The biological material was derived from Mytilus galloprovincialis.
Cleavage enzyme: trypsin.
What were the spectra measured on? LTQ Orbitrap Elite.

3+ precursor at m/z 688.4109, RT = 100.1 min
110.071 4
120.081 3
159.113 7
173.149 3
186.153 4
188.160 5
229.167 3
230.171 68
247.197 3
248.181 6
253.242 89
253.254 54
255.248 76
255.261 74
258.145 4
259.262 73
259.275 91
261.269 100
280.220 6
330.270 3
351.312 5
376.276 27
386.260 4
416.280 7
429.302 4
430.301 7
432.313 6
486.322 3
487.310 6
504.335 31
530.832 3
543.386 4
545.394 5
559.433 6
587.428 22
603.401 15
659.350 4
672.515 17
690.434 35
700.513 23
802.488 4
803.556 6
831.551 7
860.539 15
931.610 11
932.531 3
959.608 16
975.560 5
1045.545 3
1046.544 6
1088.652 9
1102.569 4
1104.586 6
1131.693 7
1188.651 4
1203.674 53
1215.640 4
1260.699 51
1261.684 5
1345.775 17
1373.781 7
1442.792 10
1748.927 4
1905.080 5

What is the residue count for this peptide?
Residue count: 12.

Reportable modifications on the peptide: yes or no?
Yes, the peptide bears a TMT 6/10/11-plex tag on the N-terminus, a TMT 6/10/11-plex tag on K1, deamidation on N6 and a TMT 6/10/11-plex tag on K12.

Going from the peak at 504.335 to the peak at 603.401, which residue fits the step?
The match is valine (V): gap 99.066, residue mass 99.068.

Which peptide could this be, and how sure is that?
[+229.1629]-K[+229.1629]LMQEN[+0.9840]GISVQK[+229.1629] (prob. 99%)

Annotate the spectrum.
cleaved tag	230.171
b6+	1203.674
b7+	1260.699
y4+	690.434
y2+	504.335
y1+	376.276
b2+	700.513
b1+	587.428
a2+	672.515
b4+	959.608
y3+	603.401
y6+	860.539
a4+	931.610
b9-H2O+	1442.792
b5+	1088.652
b3++	416.280
b8+	1373.781
b3+	831.551
a3+	803.556
y2-NH3+	487.310
a1+	559.433
y7+	975.560
int GIS	258.145
y9-NH3+	1215.640
y2-H2O+	486.322